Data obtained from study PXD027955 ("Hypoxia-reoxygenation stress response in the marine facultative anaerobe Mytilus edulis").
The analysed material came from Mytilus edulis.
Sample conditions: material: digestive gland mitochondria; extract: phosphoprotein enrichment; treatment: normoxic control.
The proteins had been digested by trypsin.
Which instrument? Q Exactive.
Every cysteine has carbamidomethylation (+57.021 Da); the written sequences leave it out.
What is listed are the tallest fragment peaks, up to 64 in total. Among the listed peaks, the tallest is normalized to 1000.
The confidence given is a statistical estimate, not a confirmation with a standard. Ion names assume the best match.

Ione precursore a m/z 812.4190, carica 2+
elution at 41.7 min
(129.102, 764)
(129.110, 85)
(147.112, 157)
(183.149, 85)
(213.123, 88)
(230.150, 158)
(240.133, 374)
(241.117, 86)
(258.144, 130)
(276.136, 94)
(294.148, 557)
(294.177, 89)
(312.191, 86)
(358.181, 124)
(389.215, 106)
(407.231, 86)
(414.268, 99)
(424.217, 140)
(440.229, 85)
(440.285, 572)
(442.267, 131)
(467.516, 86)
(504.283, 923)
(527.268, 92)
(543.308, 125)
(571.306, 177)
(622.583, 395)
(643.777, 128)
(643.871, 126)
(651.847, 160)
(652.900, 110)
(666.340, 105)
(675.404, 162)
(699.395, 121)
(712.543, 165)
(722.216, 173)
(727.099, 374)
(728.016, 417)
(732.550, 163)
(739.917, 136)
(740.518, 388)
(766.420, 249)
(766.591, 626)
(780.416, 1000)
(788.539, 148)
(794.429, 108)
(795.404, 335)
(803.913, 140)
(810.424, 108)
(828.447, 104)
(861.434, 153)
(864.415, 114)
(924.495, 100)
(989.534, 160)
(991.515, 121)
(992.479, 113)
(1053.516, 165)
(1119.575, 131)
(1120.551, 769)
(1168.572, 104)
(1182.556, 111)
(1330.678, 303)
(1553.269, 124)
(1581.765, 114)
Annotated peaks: 780.416 prec-64(2+), 504.283 y4, 1120.551 b9, 129.102 y1-18, 440.285 y4-64, 294.148 y2, 240.133 b2-18, 1330.678 b11, 571.306 b5, 1053.516 y8, 989.534 y8-64, 230.150 a2, 147.112 y1, 861.434 y7-64, 803.913 prec-17(2+), 442.267 b4, 258.144 b2, 543.308 a5, 358.181 internal PLM[+15.9949], 699.395 b6, 991.515 b8, 1182.556 y9, 810.424 b7-18, 828.447 b7, 414.268 a4, 276.136 y2-18, 527.268 y8(2+), 241.117 b2-17, 407.231 y3
Call: KEALEKEYEPLM[+15.9949]K (99%)
Elemental formula: C72H118N16O24S; Calculated mass: 1622.8226 Da; Precursor mass error: +0.5 ppm; Explained intensity: 56%; Backbone bonds with an ion: 10 of 12; Organism: Mytilus edulis